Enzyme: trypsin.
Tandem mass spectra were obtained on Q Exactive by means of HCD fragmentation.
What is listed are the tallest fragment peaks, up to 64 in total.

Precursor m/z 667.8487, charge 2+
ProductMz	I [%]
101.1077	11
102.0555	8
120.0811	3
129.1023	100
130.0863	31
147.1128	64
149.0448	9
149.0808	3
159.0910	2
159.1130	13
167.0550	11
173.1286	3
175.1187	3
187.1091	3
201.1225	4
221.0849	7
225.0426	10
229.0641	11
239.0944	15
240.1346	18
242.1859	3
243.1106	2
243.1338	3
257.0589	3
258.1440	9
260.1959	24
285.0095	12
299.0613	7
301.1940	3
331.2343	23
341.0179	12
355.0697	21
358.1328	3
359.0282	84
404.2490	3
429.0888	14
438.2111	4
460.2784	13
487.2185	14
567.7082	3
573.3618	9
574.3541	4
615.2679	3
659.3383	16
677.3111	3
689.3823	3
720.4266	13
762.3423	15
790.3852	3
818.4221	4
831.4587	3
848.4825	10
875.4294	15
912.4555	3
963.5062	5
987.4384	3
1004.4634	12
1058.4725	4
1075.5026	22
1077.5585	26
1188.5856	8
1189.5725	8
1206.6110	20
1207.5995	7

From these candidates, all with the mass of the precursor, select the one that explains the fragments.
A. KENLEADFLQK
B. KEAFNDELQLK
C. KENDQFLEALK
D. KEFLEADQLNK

C

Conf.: high
Annotation: 101.1077 is a1, 102.0555 is immonium E, 120.0811 is immonium F, 129.1023 is y1-H2O, 130.0863 is y1-NH3, 147.1128 is y1, 240.1346 is b2-H2O, 242.1859 is y2-H2O, 243.1338 is internal-LE, 258.1440 is b2, 260.1959 is y2, 331.2343 is y3, 358.1328 is internal-NDQ, 438.2111 is b7(2+), 460.2784 is y4, 487.2185 is b4, 573.3618 is y5, 615.2679 is b5, 659.3383 is p-NH3(2+), 720.4266 is y6, 762.3423 is b6, 831.4587 is y7-NH3, 848.4825 is y7, 875.4294 is b7, 963.5062 is y8, 987.4384 is b8-NH3, 1004.4634 is b8, 1058.4725 is b9-NH3, 1075.5026 is b9, 1077.5585 is y9, 1188.5856 is b10, 1189.5725 is y10-NH3, 1206.6110 is y10